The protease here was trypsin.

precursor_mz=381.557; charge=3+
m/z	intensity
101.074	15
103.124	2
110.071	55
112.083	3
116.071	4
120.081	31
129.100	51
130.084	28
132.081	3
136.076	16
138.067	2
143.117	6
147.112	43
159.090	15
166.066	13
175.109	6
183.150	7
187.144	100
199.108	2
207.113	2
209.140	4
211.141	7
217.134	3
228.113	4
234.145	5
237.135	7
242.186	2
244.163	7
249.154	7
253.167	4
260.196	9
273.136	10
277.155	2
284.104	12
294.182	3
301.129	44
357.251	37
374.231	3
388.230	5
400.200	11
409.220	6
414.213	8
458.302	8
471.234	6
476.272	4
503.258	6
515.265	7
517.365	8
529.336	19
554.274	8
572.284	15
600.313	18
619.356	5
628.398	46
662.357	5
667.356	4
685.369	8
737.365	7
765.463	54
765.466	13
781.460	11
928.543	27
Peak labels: a2 (187.144) | immonium H (110.071) | y7 (765.463) | y6 (628.398) | internal-YH (301.129) | y1 (147.112) | y3 (357.251) | y1-NH3 (130.084) | y8 (928.543) | y5 (529.336) | immonium Y (136.076) | internal-YHV (400.200) | internal-YH-CO (273.136) | y2 (260.196) | y4 (458.302) | b6 (685.369) | internal-IYH (414.213) | internal-HV (237.135) | b4 (515.265) | internal-YHVA (471.234) | internal-HVAT (409.220) | internal-HV-CO (209.140) | b6-H2O (667.356) | y7-H2O++ (374.231) | y2-H2O (242.186) | internal-IY (277.155) | internal-TP (199.108)
Likeliest peptide: TIYHVATPLK
Match confidence: very strong
Lower-ranked matches: none found
Modified residues: none
Chemical formula: C54H87N13O14
Calculated mass: 1141.6495 Da
Intensity explained: 64%
Cleavages seen: 8 of 9
Residues the ladder does not order: T1-I2